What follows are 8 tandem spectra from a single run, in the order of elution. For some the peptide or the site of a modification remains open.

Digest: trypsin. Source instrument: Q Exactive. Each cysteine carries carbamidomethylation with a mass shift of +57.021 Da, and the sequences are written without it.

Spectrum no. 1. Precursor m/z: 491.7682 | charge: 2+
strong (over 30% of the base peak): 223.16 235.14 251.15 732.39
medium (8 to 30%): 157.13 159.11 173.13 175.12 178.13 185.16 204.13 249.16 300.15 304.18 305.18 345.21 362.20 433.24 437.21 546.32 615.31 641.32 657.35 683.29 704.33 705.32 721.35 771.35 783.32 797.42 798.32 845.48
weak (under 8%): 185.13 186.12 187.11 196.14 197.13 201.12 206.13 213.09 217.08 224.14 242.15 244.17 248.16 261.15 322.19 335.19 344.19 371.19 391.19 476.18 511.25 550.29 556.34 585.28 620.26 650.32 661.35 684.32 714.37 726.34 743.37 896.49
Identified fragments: none made
Peptide call: no reliable match

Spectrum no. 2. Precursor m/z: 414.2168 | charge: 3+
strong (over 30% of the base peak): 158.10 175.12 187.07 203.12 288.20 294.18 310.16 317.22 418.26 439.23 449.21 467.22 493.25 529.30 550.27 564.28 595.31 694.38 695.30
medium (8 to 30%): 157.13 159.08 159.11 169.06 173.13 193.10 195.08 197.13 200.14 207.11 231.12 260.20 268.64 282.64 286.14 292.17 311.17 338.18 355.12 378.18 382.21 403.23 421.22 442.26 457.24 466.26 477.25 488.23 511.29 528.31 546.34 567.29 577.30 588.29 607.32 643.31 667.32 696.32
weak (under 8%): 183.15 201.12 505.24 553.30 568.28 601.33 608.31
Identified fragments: 260.20 y2, 317.22 y3, 159.11 y3++, 418.26 y4, 577.30 y10++, 467.22 b4, 564.28 b5, 282.64 b5++, 201.12 y4-NH3++, 528.31 y5-H2O, 529.30 y5-NH3, 449.21 b4-H2O, 439.23 a4, 378.18 int(HE[+14.0157]P), 477.25 int(VHE[+14.0157]P)
Peptide call: SVHE[+14.0157]PMQTGLK (confidence 25%)

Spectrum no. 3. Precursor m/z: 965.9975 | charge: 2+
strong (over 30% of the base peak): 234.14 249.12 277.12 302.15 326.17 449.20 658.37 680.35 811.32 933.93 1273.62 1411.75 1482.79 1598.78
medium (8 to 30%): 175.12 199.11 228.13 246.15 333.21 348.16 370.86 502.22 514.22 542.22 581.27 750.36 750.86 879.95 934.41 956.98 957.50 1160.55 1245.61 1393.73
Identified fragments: 234.14 y2, 333.21 y3, 658.37 y6, 1411.75 y13, 1482.79 y14, 879.95 y16++, 449.20 b4, 811.32 b8, 1160.55 b11, 1273.62 b12, 750.36 b14++, 1598.78 b15, 1393.73 y13-H2O, 302.15 b3-H2O, 1245.61 a12, 956.98 precursor-H2O++, 249.12 int(TF), 277.12 int(FE), 326.17 int(PEV), 348.16 int(FEA), 750.86 b14++ iso1
Peptide call: ATFEAPGDHVILPEVVSK + a sodium ion in place of a proton (+21.982 Da) (site open) (confidence 90%)

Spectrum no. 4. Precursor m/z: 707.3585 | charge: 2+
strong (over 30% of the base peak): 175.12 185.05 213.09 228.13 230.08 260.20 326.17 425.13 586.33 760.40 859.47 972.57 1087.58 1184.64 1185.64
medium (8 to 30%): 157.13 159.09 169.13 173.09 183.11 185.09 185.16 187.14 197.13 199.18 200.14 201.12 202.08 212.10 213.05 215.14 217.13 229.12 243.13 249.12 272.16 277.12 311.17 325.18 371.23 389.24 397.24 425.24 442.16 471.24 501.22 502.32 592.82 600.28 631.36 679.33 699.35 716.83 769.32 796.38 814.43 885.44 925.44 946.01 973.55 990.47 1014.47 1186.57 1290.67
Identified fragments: 260.20 y2, 389.24 y3, 502.32 y4, 631.36 y5, 760.40 y6, 859.47 y7, 1087.58 y9, 1184.64 y10, 592.82 y10++, 230.08 b2, 442.16 b4, 371.23 y3-H2O, 213.05 b2-NH3, 425.13 b4-NH3, 202.08 a2, 326.17 int(PDL), 425.24 int(PDLV), 471.24 int(LVEE), 501.22 int(EELE), 1185.64 y10 iso1
Peptide call: DNPDLVEELEVK[+14.0157] (confidence 60%) or DNPDLVEELE[+14.0157]VK (confidence 15%)

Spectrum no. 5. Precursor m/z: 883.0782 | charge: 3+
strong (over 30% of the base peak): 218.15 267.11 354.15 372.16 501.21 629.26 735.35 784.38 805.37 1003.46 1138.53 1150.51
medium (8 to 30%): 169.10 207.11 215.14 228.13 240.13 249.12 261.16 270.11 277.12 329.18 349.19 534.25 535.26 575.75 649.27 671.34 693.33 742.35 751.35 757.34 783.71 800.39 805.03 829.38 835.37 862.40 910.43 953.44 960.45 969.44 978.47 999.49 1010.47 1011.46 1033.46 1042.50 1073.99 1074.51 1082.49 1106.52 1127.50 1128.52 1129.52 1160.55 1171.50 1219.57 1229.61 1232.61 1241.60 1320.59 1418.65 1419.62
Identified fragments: 218.15 y2, 349.19 y3, 751.35 y7, 953.44 y18++, 1073.99 y20++, 1138.53 y21++, 372.16 b3, 501.21 b4, 629.26 b5, 742.35 b6, 829.38 b7, 999.49 b9, 1150.51 b10, 575.75 b10++, 1219.57 y12-CH4SO, 1106.52 y21-CH4SO++, 1129.52 y21-H2O++, 354.15 b3-H2O, 910.43 b8-H2O, 207.11 a2, 329.18 int(QLS)
Peptide call: AYHEQLSVAEITNAAFEPASM[+15.9949]MAK and a sodium ion in place of a proton (+21.982 Da), position not fixed by the fragments (confidence 35%)

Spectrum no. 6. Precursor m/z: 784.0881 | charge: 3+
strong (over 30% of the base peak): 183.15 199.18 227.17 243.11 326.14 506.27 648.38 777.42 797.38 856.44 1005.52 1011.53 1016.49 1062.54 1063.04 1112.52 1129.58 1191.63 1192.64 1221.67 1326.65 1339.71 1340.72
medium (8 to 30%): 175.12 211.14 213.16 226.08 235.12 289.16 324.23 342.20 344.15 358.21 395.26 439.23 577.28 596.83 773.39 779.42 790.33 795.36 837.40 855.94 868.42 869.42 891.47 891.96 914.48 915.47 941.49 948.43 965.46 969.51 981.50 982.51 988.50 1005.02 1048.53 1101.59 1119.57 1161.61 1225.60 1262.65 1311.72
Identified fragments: 175.12 y1, 289.16 y2, 648.38 y5, 777.42 y6, 914.48 y7, 1011.53 y8, 506.27 y8++, 1221.67 y10, 855.94 y14++, 891.47 y15++, 969.51 y17++, 1005.02 y18++, 1062.54 y19++, 227.17 b2, 342.20 b3, 1016.49 b10, 1129.58 b11, 1339.71 b13, 199.18 a2, 988.50 a10, 1101.59 a11, 1311.72 a13, 324.23 int(IPL), 856.44 y14++ iso1, 891.96 y15++ iso1, 1005.52 y18++ iso1, 1063.04 y19++ iso1
Peptide call: LLDAGVAPQEIPLPHEFLVNR with a sodium ion in place of a proton (+21.982 Da); the site is not settled (confidence 90%)

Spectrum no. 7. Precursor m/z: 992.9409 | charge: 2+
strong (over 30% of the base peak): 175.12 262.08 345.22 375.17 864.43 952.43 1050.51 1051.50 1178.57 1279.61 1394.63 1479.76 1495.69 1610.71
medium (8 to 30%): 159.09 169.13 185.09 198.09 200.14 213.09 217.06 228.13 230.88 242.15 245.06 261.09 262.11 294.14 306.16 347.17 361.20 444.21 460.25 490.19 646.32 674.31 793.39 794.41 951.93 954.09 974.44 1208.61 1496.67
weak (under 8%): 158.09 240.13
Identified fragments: 175.12 y1, 460.25 y4, 646.32 y5, 793.39 y6, 864.43 y7, 1050.51 y8, 1178.57 y9, 1279.61 y10, 1394.63 y11, 1495.69 y12, 1610.71 y13, 262.08 b2, 375.17 b3, 490.19 b4, 158.09 y1-NH3, 198.09 b2-CH4SO, 245.06 b2-NH3, 347.17 a3, 200.14 int(NI-CO), 228.13 int(NI), 159.09 immonium W, 1051.50 y8 iso1
Peptide call: M[+15.9949]NIDTDTQWAFWD[+14.0157]GVR (confidence 65%)

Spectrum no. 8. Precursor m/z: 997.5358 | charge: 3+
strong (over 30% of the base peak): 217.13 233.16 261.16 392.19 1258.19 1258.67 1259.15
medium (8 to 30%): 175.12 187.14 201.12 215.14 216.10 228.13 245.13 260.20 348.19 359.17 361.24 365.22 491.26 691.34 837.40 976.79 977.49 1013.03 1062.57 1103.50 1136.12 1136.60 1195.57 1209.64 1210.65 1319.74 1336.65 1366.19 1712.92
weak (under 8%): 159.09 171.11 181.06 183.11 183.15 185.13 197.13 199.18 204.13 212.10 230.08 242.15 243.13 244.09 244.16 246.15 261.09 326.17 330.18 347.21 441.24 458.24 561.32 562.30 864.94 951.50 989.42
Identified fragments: 260.20 y2, 361.24 y3, 561.32 y5, 1319.74 y12, 1013.03 y19++, 1062.57 y20++, 1136.12 y21++, 1209.64 y22++, 261.16 b2, 348.19 b3, 1366.19 b25++, 330.18 b3-H2O, 458.24 b4-H2O, 233.16 a2, 392.19 int(PFF), 491.26 int(PFFV), 562.30 int(PFFVA), 691.34 int(PFFVAE)
Peptide call: FLSQPFFVAEIFTGSPGK[+14.0157]YVSLAETIK (confidence 30%)